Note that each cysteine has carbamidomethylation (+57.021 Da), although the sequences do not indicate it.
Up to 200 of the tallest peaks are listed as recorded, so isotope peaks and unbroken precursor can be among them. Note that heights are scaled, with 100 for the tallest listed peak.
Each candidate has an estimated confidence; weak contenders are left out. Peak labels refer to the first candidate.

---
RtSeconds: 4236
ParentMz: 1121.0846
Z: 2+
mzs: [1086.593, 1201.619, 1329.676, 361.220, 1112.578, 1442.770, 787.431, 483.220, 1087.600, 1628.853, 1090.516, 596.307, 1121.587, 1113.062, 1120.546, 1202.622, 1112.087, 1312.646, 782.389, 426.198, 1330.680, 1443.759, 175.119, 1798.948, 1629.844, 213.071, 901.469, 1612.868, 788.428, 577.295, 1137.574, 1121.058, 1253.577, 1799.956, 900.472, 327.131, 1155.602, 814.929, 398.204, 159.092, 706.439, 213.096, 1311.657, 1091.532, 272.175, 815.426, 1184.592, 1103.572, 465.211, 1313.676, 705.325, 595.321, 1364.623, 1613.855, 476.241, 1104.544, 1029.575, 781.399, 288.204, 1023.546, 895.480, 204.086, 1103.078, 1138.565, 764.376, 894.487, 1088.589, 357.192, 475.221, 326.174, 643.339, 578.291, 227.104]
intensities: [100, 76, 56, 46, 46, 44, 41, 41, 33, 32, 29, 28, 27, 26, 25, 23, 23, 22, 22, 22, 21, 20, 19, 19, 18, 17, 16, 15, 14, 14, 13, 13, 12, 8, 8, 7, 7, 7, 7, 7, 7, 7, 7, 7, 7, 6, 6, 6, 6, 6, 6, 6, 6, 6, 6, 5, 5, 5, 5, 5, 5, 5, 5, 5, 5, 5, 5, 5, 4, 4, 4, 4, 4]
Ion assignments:
m/z 1086.59: y10
m/z 1201.62: y11
m/z 1329.68: y12
m/z 361.22: y3
m/z 1112.58: p-NH3 2+
m/z 1442.77: y13
m/z 787.43: y7
m/z 483.22: b6-NH3
m/z 1087.60: y10 isotope
m/z 1628.85: y14
m/z 596.31: b7-NH3
m/z 1202.62: y11 isotope
m/z 1112.09: p-H2O 2+
m/z 1312.65: y12-NH3
m/z 782.39: b8-NH3
m/z 426.20: b5-NH3
m/z 1330.68: y12 isotope
m/z 175.12: y1
m/z 1798.95: y16
m/z 1629.84: y14 isotope
m/z 901.47: y8
m/z 788.43: y7 isotope
m/z 577.30: y5
m/z 1137.57: b11-H2O
m/z 1799.96: y16 isotope
m/z 327.13: b4-NH3
m/z 814.93: y14 2+
m/z 159.09: immonium W
m/z 1311.66: y12-H2O
m/z 815.43: y14 2+ isotope
m/z 1184.59: y11-NH3
m/z 595.32: b7-H2O
m/z 1029.58: y9
m/z 781.40: b8-H2O
m/z 894.49: b9-H2O
m/z 357.19: int(GLW)
Call: QGTGVGLWIQN[Deamidated]GKNPLTDSVR
Est. probability: 0.99
Next best: n/a
Formula: C97H157N29O32
Mass error: -0.1 ppm
Matched intensity: 72%
Bond coverage: 12 of 20
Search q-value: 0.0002
Precursor neutral mass: 2240.155 Da
Order not shown by the fragments: Q1-V5, G6-L7, P15-L16, T17-D18, S19-V20

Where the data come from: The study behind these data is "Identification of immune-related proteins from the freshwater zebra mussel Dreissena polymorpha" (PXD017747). This one is from Dreissena polymorpha. Proteins were cut into peptides with trypsin. Source instrument: Q Exactive HF.